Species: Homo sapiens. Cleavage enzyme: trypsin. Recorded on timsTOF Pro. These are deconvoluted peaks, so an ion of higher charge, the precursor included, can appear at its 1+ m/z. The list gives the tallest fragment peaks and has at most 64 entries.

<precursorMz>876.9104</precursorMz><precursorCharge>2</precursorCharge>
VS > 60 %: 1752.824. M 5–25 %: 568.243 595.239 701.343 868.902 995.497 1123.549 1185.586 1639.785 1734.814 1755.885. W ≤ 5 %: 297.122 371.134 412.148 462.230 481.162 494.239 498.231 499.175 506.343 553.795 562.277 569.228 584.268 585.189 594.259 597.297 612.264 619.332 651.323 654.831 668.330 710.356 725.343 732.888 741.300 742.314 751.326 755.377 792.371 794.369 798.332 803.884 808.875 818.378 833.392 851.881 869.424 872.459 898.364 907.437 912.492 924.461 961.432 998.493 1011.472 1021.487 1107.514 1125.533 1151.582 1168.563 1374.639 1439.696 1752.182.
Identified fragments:
m/z 568.243: y5+
m/z 924.461: y8+ +SLR
m/z 995.497: y9+ +A
m/z 1123.549: y10+ +Q
m/z 562.277: y10++
m/z 755.377: y14++
m/z 1185.586: b11+
m/z 710.356: b13++ +PH
m/z 907.437: y8-NH3+
m/z 803.884: y15-NH3++
m/z 297.122: b3-H2O+
m/z 412.148: b4-H2O+
m/z 499.175: b5-H2O+
m/z 612.264: b6-H2O+
m/z 741.300: b7-NH3+
m/z 1011.472: b10-H2O+
m/z 1168.563: b11-NH3+
m/z 701.343: b13-H2O++
m/z 794.369: b15-H2O++
m/z 1752.824: parent+
Assignment: ENADSLQASLRPHADE (prob. 90%)
Mass error: -0.7 ppm
Cleavages seen: 6 of 15
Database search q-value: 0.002
Organism: Homo sapiens